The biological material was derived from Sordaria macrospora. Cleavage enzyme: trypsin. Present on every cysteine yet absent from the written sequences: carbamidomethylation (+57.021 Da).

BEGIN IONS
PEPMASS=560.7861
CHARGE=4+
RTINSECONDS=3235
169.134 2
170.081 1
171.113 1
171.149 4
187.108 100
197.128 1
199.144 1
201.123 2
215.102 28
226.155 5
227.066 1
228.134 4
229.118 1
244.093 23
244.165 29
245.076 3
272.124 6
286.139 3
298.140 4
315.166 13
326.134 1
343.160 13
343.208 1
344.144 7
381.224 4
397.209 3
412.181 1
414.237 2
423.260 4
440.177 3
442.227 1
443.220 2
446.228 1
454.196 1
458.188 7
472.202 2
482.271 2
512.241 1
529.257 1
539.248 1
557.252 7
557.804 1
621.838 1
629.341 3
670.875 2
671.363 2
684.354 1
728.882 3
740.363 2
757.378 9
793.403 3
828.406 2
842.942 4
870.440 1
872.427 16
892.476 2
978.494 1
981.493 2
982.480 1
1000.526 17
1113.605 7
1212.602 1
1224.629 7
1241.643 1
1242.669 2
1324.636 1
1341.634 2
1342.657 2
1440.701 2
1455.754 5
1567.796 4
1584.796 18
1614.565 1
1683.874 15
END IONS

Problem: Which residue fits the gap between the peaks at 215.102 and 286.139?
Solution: The observed gap, 71.037, agrees with the residue mass of alanine (A), 71.037.

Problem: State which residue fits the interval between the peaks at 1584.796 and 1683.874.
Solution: The interval measures 99.078 and matches valine (V), residue mass 99.068.

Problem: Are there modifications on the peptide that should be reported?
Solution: None.

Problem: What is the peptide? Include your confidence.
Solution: DVAGDVVEDVQLKDQFTHPK
Match confidence: very high

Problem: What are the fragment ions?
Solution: y(2) (244.165); y(3) (381.224); y(4) (482.271); y(5) (629.341); y(7) (872.427); y(8) (1000.526); y(9) (1113.605); y(11)(2+) (670.875); y(12) (1455.754); y(13) (1584.796); y(14) (1683.874); b(2) (215.102); b(3) (286.139); b(4) (343.160); b(5) (458.188); b(6) (557.252); y(2)-H2O (226.155); y(6)-NH3 (740.363); y(10)-NH3 (1224.629); y(13)-NH3 (1567.796); b(5)-H2O (440.177); b(6)-H2O (539.248); a(2) (187.108); a(4) (315.166); a(6) (529.257); internal VA (171.113); internal VV-CO (171.149); internal VV (199.144); internal VE-CO (201.123); internal ED-H2O (227.066); internal VQ (228.134); internal VE (229.118); internal DQ (244.093); internal ED (245.076); internal GDV (272.124); internal VED-H2O (326.134); internal VED (344.144); internal EDVQ (472.202)